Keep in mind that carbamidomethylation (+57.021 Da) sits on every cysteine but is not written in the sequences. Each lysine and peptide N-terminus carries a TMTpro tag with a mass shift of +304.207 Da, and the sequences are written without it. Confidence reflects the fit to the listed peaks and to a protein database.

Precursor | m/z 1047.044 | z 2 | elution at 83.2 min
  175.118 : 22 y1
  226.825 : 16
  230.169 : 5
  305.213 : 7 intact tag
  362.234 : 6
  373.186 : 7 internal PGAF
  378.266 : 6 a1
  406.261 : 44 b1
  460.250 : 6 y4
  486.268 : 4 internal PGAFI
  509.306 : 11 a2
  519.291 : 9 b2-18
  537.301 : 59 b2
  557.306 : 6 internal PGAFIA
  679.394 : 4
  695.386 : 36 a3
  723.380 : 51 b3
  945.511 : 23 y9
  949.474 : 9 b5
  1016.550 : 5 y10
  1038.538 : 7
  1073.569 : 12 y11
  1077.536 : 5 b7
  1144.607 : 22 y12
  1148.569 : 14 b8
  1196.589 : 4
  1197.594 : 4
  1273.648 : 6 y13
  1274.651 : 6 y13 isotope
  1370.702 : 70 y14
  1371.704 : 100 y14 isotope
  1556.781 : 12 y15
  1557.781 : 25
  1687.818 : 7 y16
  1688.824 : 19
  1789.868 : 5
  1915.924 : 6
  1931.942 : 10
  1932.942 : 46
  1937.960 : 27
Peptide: TMWPEAGAPGAFIAVDR
Certainty: 99%
Mods: only the fixed ones | Elemental formula: C89[13C]7H146N22[15N]2O26S | Calculated monoisotopic mass: 2092.0736 Da | Explained intensity: 75% | Cleavages seen: 10 of 16 | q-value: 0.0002 | Protein's organism: Bdellovibrio bacteriovorus | Neutral mass: 2092.073 Da | Stretches of unproven order: P9-I13, A14-D16

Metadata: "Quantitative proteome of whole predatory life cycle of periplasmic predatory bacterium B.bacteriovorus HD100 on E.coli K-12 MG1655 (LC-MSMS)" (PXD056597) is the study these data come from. This one is from Bdellovibrio bacteriovorus HD100. Recorded for this sample: strain: HD100 and K-12 MG1655; material: cell pellet; genotype: wild type; medium: Ca/HEPES buffer. The proteins had been digested by trypsin. Spectra from Orbitrap Fusion Lumos.